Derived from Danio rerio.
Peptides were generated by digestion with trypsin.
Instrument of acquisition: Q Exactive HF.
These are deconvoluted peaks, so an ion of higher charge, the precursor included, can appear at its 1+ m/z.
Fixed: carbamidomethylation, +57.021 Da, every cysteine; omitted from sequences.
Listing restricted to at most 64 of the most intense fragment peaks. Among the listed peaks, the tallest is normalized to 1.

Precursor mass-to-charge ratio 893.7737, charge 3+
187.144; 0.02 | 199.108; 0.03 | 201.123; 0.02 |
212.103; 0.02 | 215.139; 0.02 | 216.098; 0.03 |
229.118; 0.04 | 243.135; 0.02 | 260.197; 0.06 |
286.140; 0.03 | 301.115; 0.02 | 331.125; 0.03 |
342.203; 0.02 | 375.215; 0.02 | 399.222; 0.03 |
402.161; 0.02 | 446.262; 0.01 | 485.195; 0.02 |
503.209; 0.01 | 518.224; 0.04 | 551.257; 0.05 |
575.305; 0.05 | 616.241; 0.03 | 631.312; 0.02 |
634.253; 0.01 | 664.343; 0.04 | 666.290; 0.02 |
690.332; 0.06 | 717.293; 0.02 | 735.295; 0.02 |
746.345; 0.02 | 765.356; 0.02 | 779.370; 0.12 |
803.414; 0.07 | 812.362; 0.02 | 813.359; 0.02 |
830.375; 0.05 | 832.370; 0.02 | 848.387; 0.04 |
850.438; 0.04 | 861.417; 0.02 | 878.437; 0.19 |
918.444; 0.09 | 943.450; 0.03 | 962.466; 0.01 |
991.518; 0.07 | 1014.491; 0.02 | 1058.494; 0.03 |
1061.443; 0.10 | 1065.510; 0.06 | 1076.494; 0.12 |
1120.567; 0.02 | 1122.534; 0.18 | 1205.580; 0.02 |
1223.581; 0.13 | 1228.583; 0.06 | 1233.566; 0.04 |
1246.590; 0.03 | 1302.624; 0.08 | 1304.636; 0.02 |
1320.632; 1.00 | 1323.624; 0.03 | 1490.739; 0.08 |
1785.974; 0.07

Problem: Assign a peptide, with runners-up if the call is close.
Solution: TNDATMTILDIGLPTGFDIDEADLK - 99%

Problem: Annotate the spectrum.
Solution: 1320.632 is y12, 1122.534 is y10, 1223.581 is y11, 1076.494 is b10, 918.444 is y8, 1302.624 is y12-18, 1490.739 is y14, 803.414 is y7, 1228.583 is b12-18, 260.197 is y2, 1065.510 is y9, 690.332 is y6, 575.305 is y5, 830.375 is b8-18, 229.118 is LD internal, 848.387 is b8, 518.224 is PTGFD internal, 199.108 is PT internal, 616.241 is b6-18, 331.125 is b3, 943.450 is b9-18, 216.098 is b2, 1246.590 is b12, 286.140 is DIG internal, 399.222 is LDIG internal, 1058.494 is b10-18, 717.293 is b7-18, 735.295 is b7, 631.312 is PTGFDI internal, 201.123 is LD-28 internal, 215.139 is TI internal, 402.161 is b4, 187.144 is TI-28 internal, 301.115 is NDA internal, 485.195 is b5-18, 1205.580 is y11-18, 342.203 is ILD internal, 446.262 is y4, 634.253 is b6, 503.209 is b5

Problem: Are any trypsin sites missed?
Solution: None.

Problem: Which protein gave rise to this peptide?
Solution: Complement C3 (c3a.2, Q3MU74), residues 1384 to 1408.